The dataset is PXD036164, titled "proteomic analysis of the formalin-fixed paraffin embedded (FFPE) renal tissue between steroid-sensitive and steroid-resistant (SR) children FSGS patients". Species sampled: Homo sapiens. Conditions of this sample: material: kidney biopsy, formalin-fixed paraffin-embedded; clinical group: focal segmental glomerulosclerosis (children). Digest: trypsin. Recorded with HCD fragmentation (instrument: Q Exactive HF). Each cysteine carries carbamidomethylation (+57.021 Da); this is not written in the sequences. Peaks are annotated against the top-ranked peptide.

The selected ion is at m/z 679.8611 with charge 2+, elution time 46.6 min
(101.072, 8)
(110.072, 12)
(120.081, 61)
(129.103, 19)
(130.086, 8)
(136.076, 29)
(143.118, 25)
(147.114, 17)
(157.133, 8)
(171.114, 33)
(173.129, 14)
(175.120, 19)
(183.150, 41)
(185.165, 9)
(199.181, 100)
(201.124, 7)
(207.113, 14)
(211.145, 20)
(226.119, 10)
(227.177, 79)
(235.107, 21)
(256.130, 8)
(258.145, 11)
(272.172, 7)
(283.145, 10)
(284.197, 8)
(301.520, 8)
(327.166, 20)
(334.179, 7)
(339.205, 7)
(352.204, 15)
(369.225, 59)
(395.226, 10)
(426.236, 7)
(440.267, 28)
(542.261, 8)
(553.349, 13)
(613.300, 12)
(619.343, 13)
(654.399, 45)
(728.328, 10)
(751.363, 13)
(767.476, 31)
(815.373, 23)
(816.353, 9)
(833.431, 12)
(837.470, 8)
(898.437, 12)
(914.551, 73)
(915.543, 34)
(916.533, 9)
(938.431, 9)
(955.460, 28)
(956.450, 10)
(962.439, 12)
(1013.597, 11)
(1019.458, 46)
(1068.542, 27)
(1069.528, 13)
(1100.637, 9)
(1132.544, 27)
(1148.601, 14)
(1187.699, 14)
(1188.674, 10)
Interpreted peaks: 147.114 -> y1, 395.226 -> y3, 542.261 -> y4, 613.300 -> y5, 728.328 -> y6, 815.373 -> y7, 962.439 -> y8, 1019.458 -> y9, 1132.544 -> y10, 227.177 -> b2, 129.103 -> y1-H2O, 130.086 -> y1-NH3, 751.363 -> y7-CH4SO, 898.437 -> y8-CH4SO, 955.460 -> y9-CH4SO, 1068.542 -> y10-CH4SO, 1148.601 -> b11-CH4SO, 199.181 -> a2, 284.197 -> int LLG, 120.081 -> immonium F
Assignment: ILLGFSDAM[Oxidation]TFK
Confidence in the match: low, 60%
Competing matches: LLLGFSDAM[Oxidation]TFK (very low, 35%)
These differ only by I and L, which have the same mass.
Measured neutral mass: 1357.708 Da